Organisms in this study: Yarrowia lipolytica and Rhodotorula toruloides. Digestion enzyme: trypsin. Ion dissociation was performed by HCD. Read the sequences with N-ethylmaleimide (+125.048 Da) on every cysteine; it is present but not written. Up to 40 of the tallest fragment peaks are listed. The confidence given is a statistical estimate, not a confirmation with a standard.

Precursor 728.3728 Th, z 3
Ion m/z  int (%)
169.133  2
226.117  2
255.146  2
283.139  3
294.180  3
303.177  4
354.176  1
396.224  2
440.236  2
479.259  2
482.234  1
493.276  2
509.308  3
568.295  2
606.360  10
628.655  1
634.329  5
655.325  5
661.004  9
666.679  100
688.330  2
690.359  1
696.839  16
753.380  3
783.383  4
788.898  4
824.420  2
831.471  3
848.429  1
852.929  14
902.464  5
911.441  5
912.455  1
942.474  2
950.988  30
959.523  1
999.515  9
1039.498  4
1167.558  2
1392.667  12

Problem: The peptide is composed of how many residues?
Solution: It has 21 residues.

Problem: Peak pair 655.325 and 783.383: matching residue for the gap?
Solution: A gap of 128.058 fits glutamine (Q), residue mass 128.059.

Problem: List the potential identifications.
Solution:
* GGAPPVGAALPQQQQQSQHQR (very high, 99%)

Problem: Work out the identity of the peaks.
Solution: 303.177 is y2 | 440.236 is y3 | 568.295 is y4 | 655.325 is y5 | 783.383 is y6 | 911.441 is y7 | 1039.498 is y8 | 1167.558 is y9 | 1392.667 is y11 | 696.839 is y11(2+) | 753.380 is y12(2+) | 788.898 is y13(2+) | 824.420 is y14(2+) | 852.929 is y15(2+) | 902.464 is y16(2+) | 950.988 is y17(2+) | 999.515 is y18(2+) | 666.679 is y18(3+) | 690.359 is y19(3+) | 283.139 is b4 | 479.259 is b6 | 688.330 is y11-17(2+) | 942.474 is y17-17(2+) | 255.146 is a4 | 226.117 is internal PQ | 294.180 is internal PPV | 354.176 is internal PQQ | 396.224 is internal PVGAA | 482.234 is internal PQQQ | 493.276 is internal PPVGAA | 509.308 is internal PVGAAL